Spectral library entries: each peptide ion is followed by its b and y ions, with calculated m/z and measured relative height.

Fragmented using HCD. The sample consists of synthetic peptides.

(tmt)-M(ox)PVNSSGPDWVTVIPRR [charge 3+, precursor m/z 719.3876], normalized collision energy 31
175.119, 32.0 y(1)
214.640, 6.0 y(3)^2
271.182, 4.0 y(4)^2
320.716, 4.0 y(5)^2
371.240, 10.0 y(6)^2
377.206, 24.0 b(1)
420.774, 6.0 y(7)^2
428.273, 17.0 y(3)
513.814, 100.0 y(8)^2
541.357, 8.0 y(4)
571.327, 2.0 y(9)^2
573.327, 7.0 b(3)
619.854, 9.0 y(10)^2
648.365, 10.0 y(11)^2
687.370, 18.0 b(4)
735.397, 7.0 y(13)^2
741.473, 30.0 y(6)
774.402, 5.0 b(5)
792.418, 6.0 y(14)^2
840.541, 12.0 y(7)
861.434, 11.0 b(6)
890.479, 70.0 y(16)^2
918.455, 15.0 b(7)
991.522, 12.0 b(16)^2
1026.621, 7.0 y(8)
1130.535, 38.0 b(9)

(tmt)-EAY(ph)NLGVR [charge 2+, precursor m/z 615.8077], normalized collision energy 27
175.119, 100.0 y(1)
274.187, 24.0 y(2)
331.209, 45.0 y(3)
359.213, 42.0 b(1)
430.250, 8.0 b(2)
436.705, 5.0 y(7)^2
444.293, 10.0 y(4)
558.336, 5.0 y(5)
673.280, 5.0 b(3)
787.323, 19.0 b(4)
801.365, 3.0 y(6)
872.403, 22.0 y(7)
900.407, 22.0 b(5)
957.428, 25.0 b(6)
1056.496, 28.0 b(7)

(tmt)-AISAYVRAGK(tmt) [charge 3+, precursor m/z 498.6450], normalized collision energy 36
252.671, 1.0 y(3)^2
301.207, 37.0 b(1)
330.721, 6.0 y(4)^2
376.276, 17.0 y(1)
380.256, 7.0 y(5)^2
414.291, 22.0 b(2)
433.297, 66.0 y(2)
461.787, 4.0 y(6)^2
495.800, 30.0 b(7)^2
497.306, 7.0 y(7)^2
501.323, 26.0 b(3)
504.334, 100.0 y(3)
531.319, 4.0 b(8)^2
540.822, 29.0 y(8)^2
559.830, 3.0 b(9)^2
572.361, 96.0 b(4)
597.364, 38.0 y(9)^2
735.424, 88.0 b(5)
834.492, 16.0 b(6)
993.604, 3.0 y(7)
1080.636, 9.0 y(8)
1193.720, 2.0 y(9)

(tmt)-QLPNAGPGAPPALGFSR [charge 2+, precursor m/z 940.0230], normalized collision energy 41
175.119, 8.0 y(1)
262.151, 1.0 y(2)
358.229, 100.0 b(1)
409.219, 1.0 y(3)
422.737, 1.0 y(8)^2
466.241, 5.0 y(4)
471.313, 33.0 b(2)
579.325, 3.0 y(5)
650.362, 2.0 y(6)
682.409, 5.0 b(4)
747.415, 4.0 y(7)
753.446, 6.0 b(5)
810.467, 7.0 b(6)
844.468, 23.0 y(8)
907.520, 2.0 b(7)
915.505, 3.0 y(9)
964.541, 4.0 b(8)
972.526, 1.0 y(10)
1035.578, 4.0 b(9)
1069.579, 7.0 y(11)
1126.600, 8.0 y(12)
1197.637, 4.0 y(13)
1311.680, 2.0 y(14)
1408.733, 11.0 y(15)
1521.817, 1.0 y(16)

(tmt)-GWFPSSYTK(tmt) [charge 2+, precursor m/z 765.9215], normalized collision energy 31
287.192, 16.0 b(1)
376.276, 14.0 y(1)
456.255, 3.0 y(6)^2
473.271, 44.0 b(2)
477.323, 12.0 y(2)
529.790, 2.0 y(7)^2
620.339, 70.0 b(3)
640.387, 6.0 y(3)
717.392, 1.0 b(4)
727.419, 8.0 y(4)
804.424, 4.0 b(5)
814.451, 8.0 y(5)
891.456, 5.0 b(6)
911.504, 100.0 y(6)
1054.520, 5.0 b(7)
1058.572, 26.0 y(7)
1155.567, 6.0 b(8)
1244.651, 7.0 y(8)

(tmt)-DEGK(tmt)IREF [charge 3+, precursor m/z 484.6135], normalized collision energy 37
166.086, 14.0 y(1)
295.129, 1.0 y(2)
345.197, 35.0 b(1)
444.763, 100.0 b(4)^2
451.230, 4.0 y(3)
461.290, 1.0 y(5)^2
474.240, 17.0 b(2)
489.800, 25.0 y(6)^2
501.305, 44.0 b(5)^2
531.261, 3.0 b(3)
554.322, 54.0 y(7)^2
564.314, 5.0 y(4)

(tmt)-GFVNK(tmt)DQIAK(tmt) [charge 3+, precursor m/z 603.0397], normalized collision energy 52
287.192, 100.0 b(1)
376.276, 53.0 y(1)
434.260, 97.0 b(2)
447.313, 52.0 y(2)
533.328, 36.0 b(3)
560.332, 20.0 b(6)^2
647.371, 30.0 b(4)
688.456, 10.0 y(4)
803.482, 6.0 y(5)
1119.656, 3.0 b(6)

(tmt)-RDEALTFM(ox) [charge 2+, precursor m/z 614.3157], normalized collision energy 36
166.053, 100.0 y(1)
313.122, 52.0 y(2)
351.193, 23.0 b(4)^2
386.271, 8.0 b(1)
407.735, 38.0 b(5)^2
414.169, 7.0 y(3)
458.258, 83.0 b(6)^2
501.298, 24.0 b(2)
531.793, 47.0 b(7)^2
630.341, 12.0 b(3)
701.378, 19.0 b(4)
814.462, 28.0 b(5)
915.510, 25.0 b(6)
1062.578, 8.0 b(7)

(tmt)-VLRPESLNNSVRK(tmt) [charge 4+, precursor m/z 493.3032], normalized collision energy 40
266.692, 4.5 y(2)^2
299.716, 40.9 b(3)^2
316.226, 6.8 y(3)^2
329.239, 80.7 b(1)
359.742, 6.8 y(4)^2
376.276, 100.0 y(1)
412.763, 26.1 b(5)^2
416.764, 8.0 y(5)^2
456.279, 29.5 b(6)^2
458.263, 4.5 y(10)^3
473.785, 23.9 y(6)^2
510.297, 2.3 y(11)^3
512.821, 23.9 b(7)^2
530.327, 20.5 y(7)^2
532.312, 8.0 b(12)^3
547.991, 11.4 y(12)^3
569.843, 81.8 b(8)^2
573.843, 69.3 y(8)^2
626.864, 62.5 b(9)^2
638.365, 39.8 y(9)^2
670.380, 31.8 b(10)^2
686.891, 86.4 y(10)^2
719.914, 11.4 b(11)^2
821.484, 11.4 y(12)^2
946.563, 3.4 y(6)
1146.679, 2.3 y(8)

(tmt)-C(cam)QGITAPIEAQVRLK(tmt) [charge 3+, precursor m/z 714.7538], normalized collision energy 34
372.768, 5.0 y(4)^2
376.276, 63.0 y(1)
390.201, 44.0 b(1)
436.798, 4.0 y(5)^2
472.316, 100.0 y(6)^2
489.360, 35.0 y(2)
518.259, 23.0 b(2)
575.281, 29.0 b(3)
641.906, 39.0 y(9)^2
645.461, 6.0 y(3)
677.424, 21.0 y(10)^2
688.365, 34.0 b(4)
727.948, 47.0 y(11)^2
784.490, 9.0 y(12)^2
789.413, 25.0 b(5)
813.001, 27.0 y(13)^2
827.451, 15.0 b(13)^2
860.450, 55.0 b(6)
877.030, 20.0 y(14)^2
883.993, 8.0 b(14)^2
943.625, 7.0 y(6)
1070.587, 7.0 b(8)
1072.668, 7.0 y(7)
1199.629, 12.0 b(9)
1270.666, 6.0 b(10)
1282.804, 18.0 y(9)
1454.889, 8.0 y(11)